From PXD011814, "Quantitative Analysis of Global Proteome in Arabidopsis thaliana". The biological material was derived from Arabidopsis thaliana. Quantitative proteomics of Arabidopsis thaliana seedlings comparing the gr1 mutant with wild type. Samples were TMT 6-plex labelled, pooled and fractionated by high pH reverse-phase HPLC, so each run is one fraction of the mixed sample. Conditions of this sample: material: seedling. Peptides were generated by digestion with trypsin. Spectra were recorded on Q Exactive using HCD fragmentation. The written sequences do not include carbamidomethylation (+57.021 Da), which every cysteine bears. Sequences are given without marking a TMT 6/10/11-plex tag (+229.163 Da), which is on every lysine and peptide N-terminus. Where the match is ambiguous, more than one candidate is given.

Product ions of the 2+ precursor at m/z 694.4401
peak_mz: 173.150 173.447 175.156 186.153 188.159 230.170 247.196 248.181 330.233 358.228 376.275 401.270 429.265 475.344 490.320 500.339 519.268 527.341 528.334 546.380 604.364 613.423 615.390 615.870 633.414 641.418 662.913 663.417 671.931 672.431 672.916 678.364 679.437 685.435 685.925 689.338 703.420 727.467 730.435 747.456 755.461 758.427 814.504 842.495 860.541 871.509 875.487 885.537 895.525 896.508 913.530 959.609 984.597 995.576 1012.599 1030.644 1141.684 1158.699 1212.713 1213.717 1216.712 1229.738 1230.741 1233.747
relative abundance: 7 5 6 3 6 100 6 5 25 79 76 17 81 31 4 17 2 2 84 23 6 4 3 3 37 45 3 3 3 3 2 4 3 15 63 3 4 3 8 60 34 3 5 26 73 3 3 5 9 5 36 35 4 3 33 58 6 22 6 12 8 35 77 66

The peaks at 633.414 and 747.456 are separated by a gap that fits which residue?
Difference 114.042, in line with asparagine (N) (residue mass 114.043).

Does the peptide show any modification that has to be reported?
No modification to report.

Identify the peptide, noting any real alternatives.
#1 QAVLNSAVK - high, 99%

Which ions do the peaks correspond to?
230.170  intact tag
330.233  a1+
358.228  b1+
376.275  y1+
401.270  a2+
429.265  b2+
475.344  y2+
500.339  a3+
528.334  b3+
546.380  y3+
613.423  a4+
633.414  y4+
641.418  b4+
685.435  p-H2O++
685.925  p-NH3++
727.467  a5+
730.435  y5-NH3+
747.456  y5+
755.461  b5+
814.504  a6+
842.495  b6+
860.541  y6+
885.537  a7+
895.525  b7-H2O+
896.508  b7-NH3+
913.530  b7+
959.609  y7+
984.597  a8+
995.576  b8-NH3+
1012.599  b8+
1030.644  y8+